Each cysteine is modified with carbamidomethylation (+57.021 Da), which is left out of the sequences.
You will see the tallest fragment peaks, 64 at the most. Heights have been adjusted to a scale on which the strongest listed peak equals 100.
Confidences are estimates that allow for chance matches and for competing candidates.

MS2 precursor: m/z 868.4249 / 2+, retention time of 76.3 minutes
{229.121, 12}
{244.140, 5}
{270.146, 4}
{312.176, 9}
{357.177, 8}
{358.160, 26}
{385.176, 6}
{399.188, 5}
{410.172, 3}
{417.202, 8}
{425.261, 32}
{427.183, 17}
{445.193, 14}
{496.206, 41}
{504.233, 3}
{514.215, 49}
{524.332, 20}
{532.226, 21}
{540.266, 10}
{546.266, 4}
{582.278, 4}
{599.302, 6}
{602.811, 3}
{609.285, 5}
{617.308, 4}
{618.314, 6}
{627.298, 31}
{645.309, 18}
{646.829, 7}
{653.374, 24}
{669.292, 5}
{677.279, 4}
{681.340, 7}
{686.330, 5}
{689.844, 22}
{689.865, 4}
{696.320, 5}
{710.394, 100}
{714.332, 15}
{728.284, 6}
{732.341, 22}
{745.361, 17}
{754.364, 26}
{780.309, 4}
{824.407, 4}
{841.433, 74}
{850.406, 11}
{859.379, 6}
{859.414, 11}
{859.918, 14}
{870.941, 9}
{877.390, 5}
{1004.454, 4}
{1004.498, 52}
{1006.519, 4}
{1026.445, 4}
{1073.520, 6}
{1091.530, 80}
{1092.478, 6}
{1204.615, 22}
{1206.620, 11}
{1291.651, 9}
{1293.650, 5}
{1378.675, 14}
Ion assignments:
ion	m/z
y2	312.176
y3	425.261
y4	524.332
y5	653.374
y6	710.394
y7	841.433
y8	1004.498
y9	1091.530
y9²⁺	546.266
y10	1204.615
y10²⁺	602.811
y11	1291.651
y12	1378.675
y12²⁺	689.844
y13²⁺	754.364
b2	229.121
b3	358.160
b4	445.193
b5	532.226
b6	645.309
b7	732.341
b9	1026.445
y7-NH3	824.407
y9-H2O	1073.520
y13-H2O²⁺	745.361
b4-H2O	427.183
b5-H2O	514.215
b6-H2O	627.298
b7-H2O	714.332
b8-H2O	877.390
a5	504.233
p-H2O²⁺	859.414
p-H2O²⁺ 13C	859.918
Hits:
#1 DIESSLSYMGEVLHR | 99%
Mods: none
Molecular formula: C74H118N20O26S
Mass error: +6.1 ppm
Observed mass: 1734.835 Da
Order not shown by the fragments: D1-I2, H14-R15

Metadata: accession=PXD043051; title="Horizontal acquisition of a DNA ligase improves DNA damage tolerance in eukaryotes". Taxonomy: Adineta vaga. Sample conditions: material: whole animal soluble protein extract. The enzyme used for digestion was trypsin. Instrument: timsTOF Pro.